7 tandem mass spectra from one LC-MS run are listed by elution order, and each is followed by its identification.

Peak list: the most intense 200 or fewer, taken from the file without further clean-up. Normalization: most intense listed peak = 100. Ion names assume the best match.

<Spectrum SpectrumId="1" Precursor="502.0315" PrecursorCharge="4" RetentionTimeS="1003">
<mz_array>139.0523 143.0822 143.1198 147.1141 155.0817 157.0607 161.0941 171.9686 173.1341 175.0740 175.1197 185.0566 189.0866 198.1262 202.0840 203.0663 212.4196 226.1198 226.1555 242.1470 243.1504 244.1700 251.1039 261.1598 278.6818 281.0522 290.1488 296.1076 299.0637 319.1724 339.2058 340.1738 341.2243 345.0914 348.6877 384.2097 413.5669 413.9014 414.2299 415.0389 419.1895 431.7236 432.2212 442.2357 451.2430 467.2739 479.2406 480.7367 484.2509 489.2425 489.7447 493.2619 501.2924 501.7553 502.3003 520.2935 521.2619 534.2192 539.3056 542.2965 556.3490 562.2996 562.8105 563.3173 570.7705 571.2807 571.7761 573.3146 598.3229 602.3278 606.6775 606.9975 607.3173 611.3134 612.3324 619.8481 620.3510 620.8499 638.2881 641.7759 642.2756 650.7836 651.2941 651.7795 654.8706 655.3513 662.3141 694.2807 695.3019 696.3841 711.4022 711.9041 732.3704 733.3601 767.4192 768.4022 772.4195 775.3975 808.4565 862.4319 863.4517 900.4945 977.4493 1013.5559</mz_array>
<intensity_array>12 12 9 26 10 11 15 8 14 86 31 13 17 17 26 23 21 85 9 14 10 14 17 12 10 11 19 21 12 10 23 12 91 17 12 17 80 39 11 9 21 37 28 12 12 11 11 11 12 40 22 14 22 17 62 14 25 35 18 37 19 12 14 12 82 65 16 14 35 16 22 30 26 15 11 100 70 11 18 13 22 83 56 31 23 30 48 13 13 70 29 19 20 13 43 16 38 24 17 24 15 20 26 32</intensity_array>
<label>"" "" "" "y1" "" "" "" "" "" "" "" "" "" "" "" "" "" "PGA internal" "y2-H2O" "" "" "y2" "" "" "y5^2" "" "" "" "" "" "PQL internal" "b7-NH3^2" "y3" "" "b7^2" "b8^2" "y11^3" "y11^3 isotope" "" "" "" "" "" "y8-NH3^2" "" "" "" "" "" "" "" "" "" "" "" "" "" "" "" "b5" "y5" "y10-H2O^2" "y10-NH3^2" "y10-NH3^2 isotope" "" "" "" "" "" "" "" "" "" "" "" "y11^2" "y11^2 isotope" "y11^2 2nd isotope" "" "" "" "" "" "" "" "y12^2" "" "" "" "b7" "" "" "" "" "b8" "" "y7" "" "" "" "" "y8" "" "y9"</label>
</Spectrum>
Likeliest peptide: LKGQDPGAPQLQSESKPPK
Certainty: very strong, 99%
Explained intensity: 35% | Backbone bonds with an ion: 10 of 18 | Protein: G patch domain-containing protein 4 (GPATCH4, Q5T3I0) | Observed mass: 2004.097 Da | Order taken from the database: L1-D5, P6-G7, P9-Q10, S13-E14, S15-K16

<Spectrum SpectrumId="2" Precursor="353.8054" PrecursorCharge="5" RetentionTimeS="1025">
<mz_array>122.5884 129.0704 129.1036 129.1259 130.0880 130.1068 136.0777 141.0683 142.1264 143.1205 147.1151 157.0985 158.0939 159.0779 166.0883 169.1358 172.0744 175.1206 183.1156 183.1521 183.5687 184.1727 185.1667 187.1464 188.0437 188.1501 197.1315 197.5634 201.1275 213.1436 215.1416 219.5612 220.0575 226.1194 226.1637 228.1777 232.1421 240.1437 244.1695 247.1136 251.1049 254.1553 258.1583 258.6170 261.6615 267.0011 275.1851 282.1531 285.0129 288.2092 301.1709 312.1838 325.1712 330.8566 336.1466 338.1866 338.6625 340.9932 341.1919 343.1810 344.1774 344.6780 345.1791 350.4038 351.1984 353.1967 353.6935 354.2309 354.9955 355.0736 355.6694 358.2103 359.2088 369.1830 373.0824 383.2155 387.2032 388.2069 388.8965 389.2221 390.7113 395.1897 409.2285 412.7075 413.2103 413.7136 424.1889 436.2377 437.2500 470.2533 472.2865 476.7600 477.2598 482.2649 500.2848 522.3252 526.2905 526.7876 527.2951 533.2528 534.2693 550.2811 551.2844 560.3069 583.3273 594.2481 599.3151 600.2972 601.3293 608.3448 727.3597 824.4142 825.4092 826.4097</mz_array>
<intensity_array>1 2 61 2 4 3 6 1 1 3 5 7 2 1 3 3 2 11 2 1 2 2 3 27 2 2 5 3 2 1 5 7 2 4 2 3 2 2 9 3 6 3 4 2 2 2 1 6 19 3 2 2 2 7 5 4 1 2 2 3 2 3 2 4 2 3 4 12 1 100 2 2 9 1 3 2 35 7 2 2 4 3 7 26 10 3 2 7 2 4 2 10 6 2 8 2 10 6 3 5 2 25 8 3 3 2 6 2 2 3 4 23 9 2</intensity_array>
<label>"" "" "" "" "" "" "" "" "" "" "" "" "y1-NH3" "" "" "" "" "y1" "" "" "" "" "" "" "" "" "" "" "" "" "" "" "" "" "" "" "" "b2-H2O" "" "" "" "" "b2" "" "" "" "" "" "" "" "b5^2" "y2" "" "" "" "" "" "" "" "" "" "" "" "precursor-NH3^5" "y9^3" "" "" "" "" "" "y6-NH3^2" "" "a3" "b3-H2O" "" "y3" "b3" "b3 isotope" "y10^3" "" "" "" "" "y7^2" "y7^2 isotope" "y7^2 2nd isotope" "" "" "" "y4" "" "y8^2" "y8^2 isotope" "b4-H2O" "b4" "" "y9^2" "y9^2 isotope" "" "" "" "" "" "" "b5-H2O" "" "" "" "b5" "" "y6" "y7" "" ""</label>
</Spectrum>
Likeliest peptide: RTEITIVKPQESAHR
Certainty: very strong, 99%
Explained intensity: 29% | Backbone bonds with an ion: 12 of 14 | Protein: Septin-9 (SEPTIN9, Q9UHD8) | Observed mass: 1763.991 Da | Order taken from the database: R1-T2, Q10-E11

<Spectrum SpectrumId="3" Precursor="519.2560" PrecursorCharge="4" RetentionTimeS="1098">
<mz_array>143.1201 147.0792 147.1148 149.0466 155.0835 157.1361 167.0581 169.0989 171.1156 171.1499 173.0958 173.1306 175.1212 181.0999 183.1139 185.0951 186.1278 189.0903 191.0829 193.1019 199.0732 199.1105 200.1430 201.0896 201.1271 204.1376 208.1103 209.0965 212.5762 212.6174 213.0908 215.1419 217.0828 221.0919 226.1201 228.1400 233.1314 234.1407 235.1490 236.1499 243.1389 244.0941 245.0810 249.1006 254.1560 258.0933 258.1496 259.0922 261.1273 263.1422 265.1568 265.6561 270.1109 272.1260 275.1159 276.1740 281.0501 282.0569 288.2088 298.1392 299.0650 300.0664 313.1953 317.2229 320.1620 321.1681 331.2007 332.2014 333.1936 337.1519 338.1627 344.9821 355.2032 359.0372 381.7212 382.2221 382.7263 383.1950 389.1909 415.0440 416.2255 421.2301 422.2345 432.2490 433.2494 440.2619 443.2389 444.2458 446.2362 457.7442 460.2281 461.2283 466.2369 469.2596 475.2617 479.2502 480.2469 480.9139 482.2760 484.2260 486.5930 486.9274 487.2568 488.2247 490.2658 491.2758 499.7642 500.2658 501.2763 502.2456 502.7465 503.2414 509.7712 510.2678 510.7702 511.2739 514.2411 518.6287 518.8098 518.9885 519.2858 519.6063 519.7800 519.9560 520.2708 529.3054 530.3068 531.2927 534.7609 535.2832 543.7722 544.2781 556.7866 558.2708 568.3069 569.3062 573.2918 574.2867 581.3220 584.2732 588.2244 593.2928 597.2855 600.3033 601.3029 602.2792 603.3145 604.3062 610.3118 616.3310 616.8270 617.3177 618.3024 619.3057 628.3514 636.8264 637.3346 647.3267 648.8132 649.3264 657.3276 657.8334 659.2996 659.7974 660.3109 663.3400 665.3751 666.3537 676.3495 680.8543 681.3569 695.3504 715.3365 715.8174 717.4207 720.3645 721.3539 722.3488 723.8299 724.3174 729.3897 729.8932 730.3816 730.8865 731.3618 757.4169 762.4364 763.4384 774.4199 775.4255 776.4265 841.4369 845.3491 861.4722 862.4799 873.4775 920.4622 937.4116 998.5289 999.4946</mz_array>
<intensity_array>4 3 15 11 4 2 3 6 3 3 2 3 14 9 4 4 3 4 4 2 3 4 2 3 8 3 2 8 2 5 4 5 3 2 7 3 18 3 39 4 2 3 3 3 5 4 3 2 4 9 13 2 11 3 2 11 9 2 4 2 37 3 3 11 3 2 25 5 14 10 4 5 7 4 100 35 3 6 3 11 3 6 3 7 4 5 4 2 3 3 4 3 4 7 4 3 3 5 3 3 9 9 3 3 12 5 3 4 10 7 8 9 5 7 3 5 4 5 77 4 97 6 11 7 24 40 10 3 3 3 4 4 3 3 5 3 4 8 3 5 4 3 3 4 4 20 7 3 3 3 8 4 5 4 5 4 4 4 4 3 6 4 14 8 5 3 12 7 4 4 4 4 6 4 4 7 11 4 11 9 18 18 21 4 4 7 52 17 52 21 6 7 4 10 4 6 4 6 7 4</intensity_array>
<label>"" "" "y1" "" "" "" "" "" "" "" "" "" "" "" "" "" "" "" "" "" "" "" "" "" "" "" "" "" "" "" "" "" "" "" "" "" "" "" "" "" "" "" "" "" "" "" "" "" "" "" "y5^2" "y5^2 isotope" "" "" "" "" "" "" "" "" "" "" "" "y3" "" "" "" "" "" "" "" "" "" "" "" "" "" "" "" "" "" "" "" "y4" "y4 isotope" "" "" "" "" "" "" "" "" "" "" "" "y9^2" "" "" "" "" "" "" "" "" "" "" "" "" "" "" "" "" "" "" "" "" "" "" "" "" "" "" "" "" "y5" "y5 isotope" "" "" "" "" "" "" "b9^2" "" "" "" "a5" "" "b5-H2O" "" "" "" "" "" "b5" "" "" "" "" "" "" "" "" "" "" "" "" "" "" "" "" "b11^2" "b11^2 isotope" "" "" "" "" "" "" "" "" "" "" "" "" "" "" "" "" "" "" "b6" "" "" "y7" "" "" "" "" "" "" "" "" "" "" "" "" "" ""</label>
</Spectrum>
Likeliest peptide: RDC(cam)AVKPC(cam)QSDEVPDGIK
Certainty: strong, 90%
Explained intensity: 12% | Backbone bonds with an ion: 8 of 17 | Protein: ERO1-like protein alpha (ERO1A, Q96HE7) | Observed mass: 2072.995 Da | Order taken from the database: R1-V5, P7-Q9, S10-D11, E12-V13, G16-I17

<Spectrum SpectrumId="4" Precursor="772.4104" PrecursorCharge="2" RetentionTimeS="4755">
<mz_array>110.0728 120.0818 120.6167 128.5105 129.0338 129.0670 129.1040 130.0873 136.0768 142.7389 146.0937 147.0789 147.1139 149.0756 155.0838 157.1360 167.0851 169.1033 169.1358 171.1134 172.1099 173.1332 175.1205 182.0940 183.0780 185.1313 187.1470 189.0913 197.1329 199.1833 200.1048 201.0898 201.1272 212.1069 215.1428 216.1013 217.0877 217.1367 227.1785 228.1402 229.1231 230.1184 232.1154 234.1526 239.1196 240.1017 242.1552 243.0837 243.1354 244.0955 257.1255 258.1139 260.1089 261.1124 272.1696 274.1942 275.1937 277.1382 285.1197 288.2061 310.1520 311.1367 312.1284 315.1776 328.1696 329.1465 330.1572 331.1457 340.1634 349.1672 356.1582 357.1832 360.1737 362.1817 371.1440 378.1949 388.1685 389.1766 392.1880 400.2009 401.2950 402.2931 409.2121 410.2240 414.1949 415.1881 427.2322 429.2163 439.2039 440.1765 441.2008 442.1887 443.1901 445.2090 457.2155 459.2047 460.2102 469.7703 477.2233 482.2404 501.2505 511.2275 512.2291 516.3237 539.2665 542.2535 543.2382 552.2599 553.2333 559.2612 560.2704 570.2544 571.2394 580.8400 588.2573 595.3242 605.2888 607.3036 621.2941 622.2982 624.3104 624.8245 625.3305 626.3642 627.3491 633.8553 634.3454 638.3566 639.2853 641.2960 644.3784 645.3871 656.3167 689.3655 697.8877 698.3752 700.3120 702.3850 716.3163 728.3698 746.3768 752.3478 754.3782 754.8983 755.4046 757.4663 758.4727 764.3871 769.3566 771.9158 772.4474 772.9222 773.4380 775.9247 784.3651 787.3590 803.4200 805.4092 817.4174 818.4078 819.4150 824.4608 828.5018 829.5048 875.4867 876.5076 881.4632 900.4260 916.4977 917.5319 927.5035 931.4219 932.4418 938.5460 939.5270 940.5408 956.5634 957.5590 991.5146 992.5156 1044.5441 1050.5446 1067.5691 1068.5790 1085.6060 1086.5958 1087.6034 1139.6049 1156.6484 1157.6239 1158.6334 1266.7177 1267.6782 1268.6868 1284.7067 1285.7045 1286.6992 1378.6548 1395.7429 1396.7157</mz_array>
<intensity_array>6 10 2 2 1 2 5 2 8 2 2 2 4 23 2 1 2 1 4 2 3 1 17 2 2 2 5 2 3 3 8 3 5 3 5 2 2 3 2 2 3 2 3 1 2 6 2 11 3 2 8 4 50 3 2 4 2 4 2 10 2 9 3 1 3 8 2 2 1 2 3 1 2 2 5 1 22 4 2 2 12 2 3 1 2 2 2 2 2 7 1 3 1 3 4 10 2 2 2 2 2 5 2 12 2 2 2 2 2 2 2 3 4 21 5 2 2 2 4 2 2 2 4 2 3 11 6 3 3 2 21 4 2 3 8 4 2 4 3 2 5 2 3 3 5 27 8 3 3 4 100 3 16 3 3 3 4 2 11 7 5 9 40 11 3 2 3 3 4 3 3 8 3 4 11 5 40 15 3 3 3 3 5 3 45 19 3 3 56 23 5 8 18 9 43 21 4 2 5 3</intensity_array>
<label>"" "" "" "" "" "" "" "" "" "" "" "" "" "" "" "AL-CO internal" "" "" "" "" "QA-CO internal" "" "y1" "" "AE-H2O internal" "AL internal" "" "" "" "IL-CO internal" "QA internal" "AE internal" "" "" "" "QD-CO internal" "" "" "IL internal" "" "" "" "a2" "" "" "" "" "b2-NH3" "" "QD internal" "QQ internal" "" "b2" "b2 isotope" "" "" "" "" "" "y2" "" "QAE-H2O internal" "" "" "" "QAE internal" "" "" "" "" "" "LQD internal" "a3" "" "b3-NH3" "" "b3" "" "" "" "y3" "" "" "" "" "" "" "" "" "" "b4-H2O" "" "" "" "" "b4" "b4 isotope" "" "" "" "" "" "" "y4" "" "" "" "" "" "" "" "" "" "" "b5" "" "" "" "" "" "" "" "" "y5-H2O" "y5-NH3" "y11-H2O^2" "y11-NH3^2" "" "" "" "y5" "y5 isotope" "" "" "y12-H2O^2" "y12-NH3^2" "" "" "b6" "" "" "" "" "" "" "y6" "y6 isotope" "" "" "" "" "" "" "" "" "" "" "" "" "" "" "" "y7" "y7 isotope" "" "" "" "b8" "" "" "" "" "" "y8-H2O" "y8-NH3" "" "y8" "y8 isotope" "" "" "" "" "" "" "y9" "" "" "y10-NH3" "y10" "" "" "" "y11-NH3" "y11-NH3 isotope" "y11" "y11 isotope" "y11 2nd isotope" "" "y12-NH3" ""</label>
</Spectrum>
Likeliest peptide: MQQAEQALQDILR
Certainty: very strong, 99%
Explained intensity: 51% | Backbone bonds with an ion: 11 of 12 | Protein: Laminin subunit gamma-2 (LAMC2, Q13753) | Observed mass: 1542.806 Da | Order taken from the database: M1-Q2

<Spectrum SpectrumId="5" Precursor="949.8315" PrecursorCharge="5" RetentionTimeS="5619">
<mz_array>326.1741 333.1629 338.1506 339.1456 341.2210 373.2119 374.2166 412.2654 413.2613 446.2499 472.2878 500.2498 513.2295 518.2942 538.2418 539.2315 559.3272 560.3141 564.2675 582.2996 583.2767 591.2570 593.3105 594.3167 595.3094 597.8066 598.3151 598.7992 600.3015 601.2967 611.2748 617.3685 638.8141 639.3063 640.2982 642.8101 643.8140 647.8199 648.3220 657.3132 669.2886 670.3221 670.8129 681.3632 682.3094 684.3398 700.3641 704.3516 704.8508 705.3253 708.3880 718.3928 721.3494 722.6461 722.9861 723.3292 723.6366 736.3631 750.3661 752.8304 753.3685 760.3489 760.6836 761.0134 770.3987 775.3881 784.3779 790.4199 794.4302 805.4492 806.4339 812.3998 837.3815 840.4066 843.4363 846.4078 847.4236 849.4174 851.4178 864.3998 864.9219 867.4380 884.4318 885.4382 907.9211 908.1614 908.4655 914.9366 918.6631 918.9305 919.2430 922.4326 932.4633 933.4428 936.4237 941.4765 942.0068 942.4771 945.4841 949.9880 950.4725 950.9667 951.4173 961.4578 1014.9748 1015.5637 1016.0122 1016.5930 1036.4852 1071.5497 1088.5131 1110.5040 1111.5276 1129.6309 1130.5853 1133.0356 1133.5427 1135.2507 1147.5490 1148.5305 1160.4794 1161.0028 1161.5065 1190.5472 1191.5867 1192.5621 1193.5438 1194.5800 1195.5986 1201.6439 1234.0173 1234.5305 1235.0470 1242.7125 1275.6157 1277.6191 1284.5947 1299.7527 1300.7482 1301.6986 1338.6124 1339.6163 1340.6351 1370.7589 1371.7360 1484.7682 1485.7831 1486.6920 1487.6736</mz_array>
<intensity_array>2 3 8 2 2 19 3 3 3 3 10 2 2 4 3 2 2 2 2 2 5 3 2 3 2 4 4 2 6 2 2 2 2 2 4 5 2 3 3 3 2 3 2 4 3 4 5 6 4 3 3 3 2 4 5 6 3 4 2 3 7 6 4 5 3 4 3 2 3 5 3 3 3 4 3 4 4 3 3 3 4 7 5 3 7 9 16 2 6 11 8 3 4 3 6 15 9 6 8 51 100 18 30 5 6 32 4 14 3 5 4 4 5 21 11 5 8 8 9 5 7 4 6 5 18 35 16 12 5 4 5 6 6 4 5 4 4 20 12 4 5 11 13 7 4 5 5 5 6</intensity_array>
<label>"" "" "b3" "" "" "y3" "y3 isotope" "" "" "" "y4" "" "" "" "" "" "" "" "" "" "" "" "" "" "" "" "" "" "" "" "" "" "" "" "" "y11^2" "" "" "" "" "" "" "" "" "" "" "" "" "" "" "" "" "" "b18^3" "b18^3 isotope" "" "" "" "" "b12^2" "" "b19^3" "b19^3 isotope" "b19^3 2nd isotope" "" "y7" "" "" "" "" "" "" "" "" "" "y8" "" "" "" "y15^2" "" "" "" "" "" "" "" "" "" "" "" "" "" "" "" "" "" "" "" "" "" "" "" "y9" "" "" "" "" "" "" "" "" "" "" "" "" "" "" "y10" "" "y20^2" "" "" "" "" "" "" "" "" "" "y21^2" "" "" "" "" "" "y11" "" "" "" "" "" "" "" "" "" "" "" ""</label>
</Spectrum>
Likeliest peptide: AHEAEMWEVHFHPSNPEHLFTC(cam)SEDGSLWHWDASTDVPEK
Certainty: strong, 90%
Explained intensity: 11% | Backbone bonds with an ion: 13 of 39 | Protein: Nucleoporin Nup43 (NUP43, Q8NFH3) | Observed mass: 4744.121 Da | Order taken from the database: A1-E3, A4-H12, P13-H18, T21-D25, G26-W29, S34-D36, P38-K40

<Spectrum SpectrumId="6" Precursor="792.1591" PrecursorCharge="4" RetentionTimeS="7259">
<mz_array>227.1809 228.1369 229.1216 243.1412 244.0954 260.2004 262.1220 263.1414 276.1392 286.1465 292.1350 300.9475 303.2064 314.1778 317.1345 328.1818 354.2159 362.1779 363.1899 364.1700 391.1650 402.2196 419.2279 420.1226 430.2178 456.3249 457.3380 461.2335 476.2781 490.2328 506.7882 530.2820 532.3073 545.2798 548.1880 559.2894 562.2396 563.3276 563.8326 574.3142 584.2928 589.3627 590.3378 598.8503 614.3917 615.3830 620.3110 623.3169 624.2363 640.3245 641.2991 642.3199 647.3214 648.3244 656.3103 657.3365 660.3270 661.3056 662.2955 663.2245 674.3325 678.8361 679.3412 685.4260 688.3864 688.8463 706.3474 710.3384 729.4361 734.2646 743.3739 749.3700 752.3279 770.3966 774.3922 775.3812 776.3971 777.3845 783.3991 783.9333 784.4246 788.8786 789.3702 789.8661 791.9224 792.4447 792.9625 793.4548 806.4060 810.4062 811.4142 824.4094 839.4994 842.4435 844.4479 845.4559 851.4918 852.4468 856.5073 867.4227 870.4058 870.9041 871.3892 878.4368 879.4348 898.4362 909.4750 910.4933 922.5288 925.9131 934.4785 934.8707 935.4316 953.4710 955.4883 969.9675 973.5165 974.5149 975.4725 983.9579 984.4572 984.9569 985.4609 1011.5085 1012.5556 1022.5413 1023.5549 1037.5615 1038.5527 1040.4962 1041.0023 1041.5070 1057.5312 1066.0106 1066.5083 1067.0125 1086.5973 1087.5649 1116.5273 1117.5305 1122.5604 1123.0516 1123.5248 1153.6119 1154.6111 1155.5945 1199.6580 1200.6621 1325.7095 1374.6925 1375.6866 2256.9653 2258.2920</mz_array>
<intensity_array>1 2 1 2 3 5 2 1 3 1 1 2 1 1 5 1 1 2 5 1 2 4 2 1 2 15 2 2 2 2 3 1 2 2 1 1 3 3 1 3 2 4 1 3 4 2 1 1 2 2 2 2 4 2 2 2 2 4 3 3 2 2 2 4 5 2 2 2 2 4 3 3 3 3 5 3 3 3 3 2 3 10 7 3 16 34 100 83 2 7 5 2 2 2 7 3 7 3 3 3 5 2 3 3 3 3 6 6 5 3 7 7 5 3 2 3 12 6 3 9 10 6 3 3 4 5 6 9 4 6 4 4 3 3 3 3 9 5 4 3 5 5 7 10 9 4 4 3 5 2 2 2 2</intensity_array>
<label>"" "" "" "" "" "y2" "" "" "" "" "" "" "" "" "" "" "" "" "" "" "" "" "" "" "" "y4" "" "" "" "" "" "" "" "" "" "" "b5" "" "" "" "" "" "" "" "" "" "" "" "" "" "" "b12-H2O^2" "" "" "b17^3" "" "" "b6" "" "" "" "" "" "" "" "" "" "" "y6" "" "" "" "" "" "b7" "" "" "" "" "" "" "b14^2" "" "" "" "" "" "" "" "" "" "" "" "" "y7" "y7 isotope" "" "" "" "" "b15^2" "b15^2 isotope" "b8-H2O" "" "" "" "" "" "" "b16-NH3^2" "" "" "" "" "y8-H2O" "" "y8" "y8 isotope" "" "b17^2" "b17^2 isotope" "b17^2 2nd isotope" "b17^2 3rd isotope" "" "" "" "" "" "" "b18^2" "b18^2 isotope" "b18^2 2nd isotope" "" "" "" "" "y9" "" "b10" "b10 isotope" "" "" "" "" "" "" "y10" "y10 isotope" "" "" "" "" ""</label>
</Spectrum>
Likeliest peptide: KTC(cam)GDVLDNLKGDC(cam)YQVLIEDC(cam)IPVLK
Certainty: strong, 90%
Explained intensity: 20% | Backbone bonds with an ion: 13 of 26 | Protein: Spermine synthase (SMS, P52788) | Observed mass: 3164.607 Da | Order taken from the database: K1-D5, D8-L10, K11-C14, Q16-V17, C22-I23, P24-V25, L26-K27

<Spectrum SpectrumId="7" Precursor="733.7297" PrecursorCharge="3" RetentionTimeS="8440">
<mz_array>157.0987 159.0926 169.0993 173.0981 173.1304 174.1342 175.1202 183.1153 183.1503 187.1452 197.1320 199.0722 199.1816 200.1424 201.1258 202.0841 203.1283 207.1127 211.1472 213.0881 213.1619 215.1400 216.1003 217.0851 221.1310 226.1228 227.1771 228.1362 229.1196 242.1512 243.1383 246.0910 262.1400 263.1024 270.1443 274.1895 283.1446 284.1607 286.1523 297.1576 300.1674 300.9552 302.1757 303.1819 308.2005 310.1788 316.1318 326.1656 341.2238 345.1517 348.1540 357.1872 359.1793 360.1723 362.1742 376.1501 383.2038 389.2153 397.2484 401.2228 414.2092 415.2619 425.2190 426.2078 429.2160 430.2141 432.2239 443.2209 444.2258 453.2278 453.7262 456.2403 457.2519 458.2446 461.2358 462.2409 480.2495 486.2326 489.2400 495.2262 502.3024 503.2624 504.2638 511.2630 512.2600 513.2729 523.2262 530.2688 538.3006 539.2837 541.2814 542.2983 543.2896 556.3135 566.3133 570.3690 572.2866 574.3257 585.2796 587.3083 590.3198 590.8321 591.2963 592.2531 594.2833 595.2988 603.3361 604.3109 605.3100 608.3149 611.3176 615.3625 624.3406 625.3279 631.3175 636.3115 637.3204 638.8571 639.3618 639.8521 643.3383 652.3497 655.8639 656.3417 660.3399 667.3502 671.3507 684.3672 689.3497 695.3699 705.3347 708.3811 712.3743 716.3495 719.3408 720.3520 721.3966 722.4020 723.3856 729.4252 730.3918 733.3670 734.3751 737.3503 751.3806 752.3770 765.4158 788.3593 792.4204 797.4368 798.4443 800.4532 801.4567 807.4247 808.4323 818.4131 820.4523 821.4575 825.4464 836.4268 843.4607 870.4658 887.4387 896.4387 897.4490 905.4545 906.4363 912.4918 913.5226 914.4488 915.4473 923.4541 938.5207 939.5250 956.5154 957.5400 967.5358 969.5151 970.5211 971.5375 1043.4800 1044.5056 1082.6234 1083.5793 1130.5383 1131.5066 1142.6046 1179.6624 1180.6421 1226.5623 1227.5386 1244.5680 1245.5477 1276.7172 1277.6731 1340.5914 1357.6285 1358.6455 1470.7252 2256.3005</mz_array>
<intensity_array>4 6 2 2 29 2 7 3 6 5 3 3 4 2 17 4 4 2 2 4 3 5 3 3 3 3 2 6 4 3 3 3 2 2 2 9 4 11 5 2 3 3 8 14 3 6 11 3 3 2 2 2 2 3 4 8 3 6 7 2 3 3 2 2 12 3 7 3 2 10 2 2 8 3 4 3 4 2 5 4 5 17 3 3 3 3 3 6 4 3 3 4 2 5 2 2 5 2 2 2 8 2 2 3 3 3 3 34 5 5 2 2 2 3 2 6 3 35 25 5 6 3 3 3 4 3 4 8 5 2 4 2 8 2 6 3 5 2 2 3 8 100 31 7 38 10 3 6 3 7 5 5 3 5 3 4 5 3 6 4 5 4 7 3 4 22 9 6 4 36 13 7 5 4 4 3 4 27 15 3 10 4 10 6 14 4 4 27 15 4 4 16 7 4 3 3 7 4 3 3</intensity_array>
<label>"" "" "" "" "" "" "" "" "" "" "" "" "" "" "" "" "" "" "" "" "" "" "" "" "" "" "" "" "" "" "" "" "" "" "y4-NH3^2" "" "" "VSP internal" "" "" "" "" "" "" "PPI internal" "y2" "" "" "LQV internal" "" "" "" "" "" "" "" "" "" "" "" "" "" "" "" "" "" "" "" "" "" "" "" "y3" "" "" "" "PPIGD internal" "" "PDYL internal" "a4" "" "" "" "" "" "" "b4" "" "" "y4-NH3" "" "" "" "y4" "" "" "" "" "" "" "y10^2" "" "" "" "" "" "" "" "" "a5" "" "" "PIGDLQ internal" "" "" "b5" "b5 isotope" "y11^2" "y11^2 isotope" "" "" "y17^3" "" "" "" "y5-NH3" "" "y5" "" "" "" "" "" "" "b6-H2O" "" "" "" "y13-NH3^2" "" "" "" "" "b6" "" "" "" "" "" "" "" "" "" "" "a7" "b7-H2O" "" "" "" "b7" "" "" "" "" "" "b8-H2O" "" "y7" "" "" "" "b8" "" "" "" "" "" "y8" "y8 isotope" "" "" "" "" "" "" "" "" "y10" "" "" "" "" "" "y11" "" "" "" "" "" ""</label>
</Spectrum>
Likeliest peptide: FPDYLTVSPPIGDLQVFYK
Certainty: very strong, 99%
Explained intensity: 23% | Backbone bonds with an ion: 13 of 18 | Protein: Arginine--tRNA ligase, cytoplasmic (RARS1, P54136) | Observed mass: 2198.167 Da | Order taken from the database: F1-P2, D3-Y4, P10-I11, D13-L14, Y18-K19
Probable co-eluting peptide: TVTIWEIINSEYFTAEQR/3 at m/z 734.05, with y1 (175.1202) | b2 (201.1258) | b3 (302.1757) | y2 (303.1819) | b4 (415.2619) | y3 (432.2239) | y4 (503.2624) | y5 (604.3109) | y6 (751.3806) | y7 (914.4488) | y10 (1244.5680)

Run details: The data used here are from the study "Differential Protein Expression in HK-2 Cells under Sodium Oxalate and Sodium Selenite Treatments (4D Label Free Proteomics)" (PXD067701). organism=Homo sapiens. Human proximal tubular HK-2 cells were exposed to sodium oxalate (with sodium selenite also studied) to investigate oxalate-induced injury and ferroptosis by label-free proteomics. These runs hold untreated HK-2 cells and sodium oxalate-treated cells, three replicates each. Experimental condition: strain: HK-2; material: cells; treatment: sodium oxalate. The digestion used trypsin. Acquired on Q Exactive with HCD.